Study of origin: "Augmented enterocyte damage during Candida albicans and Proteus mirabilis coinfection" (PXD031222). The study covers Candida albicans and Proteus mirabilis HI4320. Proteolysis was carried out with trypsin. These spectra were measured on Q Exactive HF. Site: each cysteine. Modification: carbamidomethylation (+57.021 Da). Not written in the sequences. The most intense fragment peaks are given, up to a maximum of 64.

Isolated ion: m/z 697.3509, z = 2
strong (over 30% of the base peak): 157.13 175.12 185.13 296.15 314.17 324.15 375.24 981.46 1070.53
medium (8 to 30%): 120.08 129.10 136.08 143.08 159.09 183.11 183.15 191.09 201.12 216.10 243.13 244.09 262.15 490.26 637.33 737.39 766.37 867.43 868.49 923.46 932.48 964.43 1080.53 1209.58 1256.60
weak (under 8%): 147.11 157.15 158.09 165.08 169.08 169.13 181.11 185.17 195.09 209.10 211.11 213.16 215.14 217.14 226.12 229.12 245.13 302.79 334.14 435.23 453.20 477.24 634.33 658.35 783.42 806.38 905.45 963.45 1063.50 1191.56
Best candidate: ALEVNTEFDLSR, probability 99%
Modifications: none | Formula: C60H96N16O22 | Precursor mass error: -0.9 ppm | Matched intensity: 60% | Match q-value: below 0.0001 | Protein match: Probable malate:quinone oxidoreductase (mqo, B4F088) | Species: Proteus mirabilis | Order taken from the database: A1-L2
Fragment annotation:
a2 157.13
b2 185.13
y8 981.46
y3 375.24
y1 175.12
b3 314.17
y5 637.33
y9 1080.53
y7 867.43
int(LS) 201.12
imm F 120.08
int(LS-H2O) 183.11
y6 766.37
y10 1209.58
y8-NH3 964.43
y4 490.26
int(NT) 216.10
y2 262.15
int(LE) 243.13
y1-NH3 158.09
int(LE-CO) 215.14
int(EV-H2O) 211.11
y10-H2O 1191.56
int(EV) 229.12
y2-NH3 245.13
y9-NH3 1063.50
y8-H2O 963.45
Further peaks fit a co-eluting peptide: HWFGEFISQSR [z=2] - b2 324.15, y4 477.24, y8 923.46, y9 1070.53, y10 1256.60